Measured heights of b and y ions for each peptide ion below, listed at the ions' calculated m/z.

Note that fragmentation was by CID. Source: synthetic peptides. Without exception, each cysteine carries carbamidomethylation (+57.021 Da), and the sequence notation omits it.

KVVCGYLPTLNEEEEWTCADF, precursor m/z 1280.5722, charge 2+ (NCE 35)
- peak 820.439 100 [b7]
- peak 1740.706 95 [y14]
- peak 1131.623 52 [b10]
- peak 1198.033 36 [b20 2+]
- peak 1947.916 31 [b16]
- peak 1761.836 27 [b15]
- peak 1429.521 17 [y11]
- peak 1632.794 17 [b14]
- peak 707.354 15 [b6]
- peak 1140.519 15 [b19 2+]
- peak 1853.790 15 [y15]
- peak 1503.751 14 [b13]
- peak 1245.666 12 [b11]
- peak 799.308 11 [y6]
- peak 1018.539 11 [b9]
- peak 1374.709 11 [b12]
- peak 613.229 10 [y5]
- peak 1105.001 8 [b18 2+]
- peak 512.181 6 [y4]
- peak 1024.985 6 [b17 2+]
- peak 928.351 5 [y7]
- peak 1542.605 5 [y12]
- peak 1057.393 4 [y8]
- peak 1186.436 4 [y9]
- peak 917.491 3 [b8]
- peak 1315.478 3 [y10]
- peak 487.270 2 [b4]
- peak 816.901 2 [b14 2+]
- peak 974.461 2 [b16 2+]
- peak 1643.653 1 [y13]

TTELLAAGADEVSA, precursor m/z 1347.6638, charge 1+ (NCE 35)
- peak 1171.584 100 [b12]
- peak 1258.616 52 [b13]
- peak 1072.516 34 [b11]
- peak 828.446 10 [b9]
- peak 719.321 9 [y8]
- peak 943.473 8 [b10]
- peak 790.358 7 [y9]
- peak 700.388 5 [b7]
- peak 757.409 5 [b8]
- peak 629.350 4 [b6]
- peak 903.442 4 [y10]
- peak 1145.568 4 [y12]
- peak 648.284 3 [y7]
- peak 1016.526 3 [y11]
- peak 1246.616 1 [y13]

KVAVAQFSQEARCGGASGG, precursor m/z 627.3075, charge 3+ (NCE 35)
- peak 831.472 100 [b8]
- peak 874.431 76 [b17 2+]
- peak 795.396 31 [b15 2+]
- peak 766.886 15 [b14 2+]
- peak 658.359 13 [b12 2+]
- peak 738.375 11 [b13 2+]
- peak 580.309 10 [b11 2+]
- peak 544.790 8 [b10 2+]
- peak 565.203 8 [y7]
- peak 220.093 6 [y3]
- peak 876.410 6 [y18 2+]
- peak 721.305 5 [y8]
- peak 792.342 5 [y9]
- peak 525.225 4 [y11 2+]
- peak 568.741 4 [y12 2+]
- peak 398.276 3 [b4]
- peak 469.313 3 [b5]
- peak 744.440 3 [b7]
- peak 921.384 3 [y10]
- peak 291.130 2 [y4]
- peak 405.173 2 [y6]
- peak 480.269 2 [b9 2+]
- peak 706.305 2 [y14 2+]
- peak 741.823 2 [y15 2+]
- peak 902.942 2 [b18 2+]
- peak 348.151 1 [y5]
- peak 396.674 1 [y9 2+]
- peak 416.240 1 [b8 2+]
- peak 461.196 1 [y10 2+]
- peak 642.275 1 [y13 2+]
- peak 791.357 1 [y16 2+]
- peak 826.876 1 [y17 2+]
- peak 959.531 1 [b9]
- peak 1049.443 1 [y11]

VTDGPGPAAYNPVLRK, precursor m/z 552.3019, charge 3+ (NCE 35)
- peak 727.891 100 [y14 2+]
- peak 670.378 22 [y13 2+]
- peak 778.415 22 [y15 2+]
- peak 641.867 20 [y12 2+]
- peak 201.123 5 [b2]
- peak 373.172 2 [b4]
- peak 564.830 2 [y10 2+]
- peak 593.341 1 [y11 2+]
- peak 612.419 1 [y5]

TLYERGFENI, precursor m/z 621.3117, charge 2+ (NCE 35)
- peak 1027.484 100 [y8]
- peak 996.479 65 [b8]
- peak 514.246 61 [y8 2+]
- peak 555.764 48 [b9 2+]
- peak 867.436 38 [b7]
- peak 864.421 22 [y7]
- peak 215.139 21 [b2]
- peak 246.145 21 [y2]
- peak 663.346 20 [b5]
- peak 735.378 13 [y6]
- peak 1110.521 11 [b9]
- peak 375.187 9 [y3]
- peak 378.202 7 [b3]
- peak 579.277 7 [y5]
- peak 720.367 6 [b6]
- peak 507.245 5 [b4]
- peak 522.256 5 [y4]
- peak 570.788 4 [y9 2+]
- peak 498.743 3 [b8 2+]
- peak 434.222 1 [b7 2+]

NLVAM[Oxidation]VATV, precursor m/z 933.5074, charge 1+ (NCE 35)
- peak 816.428 100 [b8]
- peak 644.344 65 [b6]
- peak 715.381 51 [b7]
- peak 545.275 18 [b5]
- peak 607.312 15 [y6]
- peak 389.239 8 [y4]
- peak 536.275 8 [y5]
- peak 706.380 6 [y7]
- peak 398.240 3 [b4]
- peak 327.203 2 [b3]
- peak 819.464 2 [y8]

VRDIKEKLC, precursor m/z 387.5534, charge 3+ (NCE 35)
- peak 395.728 100 [y6 2+]
- peak 371.204 78 [b3]
- peak 549.270 24 [y4]
- peak 339.186 9 [y5 2+]
- peak 484.288 5 [b4]
- peak 677.365 4 [y5]
- peak 179.048 3 [y1]
- peak 242.648 3 [b4 2+]
- peak 491.806 3 [b8 2+]
- peak 531.292 3 [y8 2+]
- peak 420.228 2 [y3]
- peak 612.383 2 [b5]
- peak 292.133 1 [y2]
- peak 435.264 1 [b7 2+]

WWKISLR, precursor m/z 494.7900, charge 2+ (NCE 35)
- peak 616.414 100 [y5]
- peak 488.319 48 [y4]
- peak 373.166 29 [b2]
- peak 375.235 24 [y3]
- peak 401.750 12 [y6 2+]
- peak 802.493 11 [y6]
- peak 614.345 9 [b4]
- peak 308.711 7 [y5 2+]
- peak 175.119 5 [y1]
- peak 288.203 5 [y2]
- peak 814.461 5 [b6]
- peak 407.734 4 [b6 2+]
- peak 501.261 2 [b3]
- peak 351.192 1 [b5 2+]
- peak 701.377 1 [b5]

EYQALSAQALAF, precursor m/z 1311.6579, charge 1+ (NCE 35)
- peak 1146.579 100 [b11]
- peak 1075.542 57 [b10]
- peak 962.458 28 [b9]
- peak 891.421 7 [b8]
- peak 763.362 5 [b7]
- peak 605.293 2 [b5]
- peak 707.372 1 [y7]
- peak 1019.552 1 [y10]

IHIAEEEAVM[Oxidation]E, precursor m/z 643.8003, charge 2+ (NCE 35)
- peak 992.505 100 [b9]
- peak 570.274 67 [b10 2+]
- peak 295.096 48 [y2]
- peak 893.436 30 [b8]
- peak 822.399 18 [b7]
- peak 693.357 13 [b6]
- peak 394.164 12 [y3]
- peak 564.314 10 [b5]
- peak 1139.540 9 [b10]
- peak 465.201 8 [y4]
- peak 496.756 6 [b9 2+]
- peak 594.244 6 [y5]
- peak 723.287 5 [y6]
- peak 364.234 4 [b3]
- peak 251.150 3 [b2]
- peak 435.271 3 [b4]
- peak 447.222 3 [b8 2+]
- peak 852.329 3 [y7]
- peak 923.366 2 [y8]
- peak 1036.450 2 [y9]